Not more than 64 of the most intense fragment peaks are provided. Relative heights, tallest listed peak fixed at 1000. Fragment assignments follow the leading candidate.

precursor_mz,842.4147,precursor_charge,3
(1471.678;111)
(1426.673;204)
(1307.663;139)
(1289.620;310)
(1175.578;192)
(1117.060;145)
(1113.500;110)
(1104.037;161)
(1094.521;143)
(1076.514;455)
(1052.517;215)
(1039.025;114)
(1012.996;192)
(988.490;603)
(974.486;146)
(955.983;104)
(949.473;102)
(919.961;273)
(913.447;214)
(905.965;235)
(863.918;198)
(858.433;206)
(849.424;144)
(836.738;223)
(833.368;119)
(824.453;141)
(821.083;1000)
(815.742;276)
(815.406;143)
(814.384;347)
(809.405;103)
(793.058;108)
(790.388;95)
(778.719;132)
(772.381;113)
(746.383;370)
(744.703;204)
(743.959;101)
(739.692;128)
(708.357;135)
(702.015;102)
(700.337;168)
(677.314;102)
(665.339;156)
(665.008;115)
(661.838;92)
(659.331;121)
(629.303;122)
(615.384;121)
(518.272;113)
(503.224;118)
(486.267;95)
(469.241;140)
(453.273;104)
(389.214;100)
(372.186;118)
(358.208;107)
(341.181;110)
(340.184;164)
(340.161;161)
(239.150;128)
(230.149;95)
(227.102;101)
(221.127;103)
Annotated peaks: 518.27 -> b4; 746.38 -> b6 +LD; 708.36 -> b11(2+); 919.96 -> b14(2+) +YFL; 988.49 -> b15(2+) +H; 1052.52 -> b16(2+) +Q; 230.15 -> y2-CH4SO; 358.21 -> y3-CH4SO; 486.27 -> y4-CH4SO; 1175.58 -> y9-CH4SO; 239.15 -> b2-NH3; 821.08 -> precursor-CH4SO(3+); 836.74 -> precursor-NH3(3+)
Possible sequences:
1. VRFDLDQQQREYFLHQQM(ox)K (very likely)
Elemental formula: C111H169N33O33S; Calculated mass: 2524.2281 Da; Matched intensity: 31%; Bonds covered: 6 of 18; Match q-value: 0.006; Organism: Flavobacterium johnsoniae; Order not shown by the fragments: V1-D4, L5-D6, Q7-E11, Y12-L14, Q17-K19

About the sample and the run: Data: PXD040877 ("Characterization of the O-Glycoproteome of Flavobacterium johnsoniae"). Source species: Flavobacterium johnsoniae UW101. The proteins had been digested by trypsin. Measured on Orbitrap Fusion Lumos.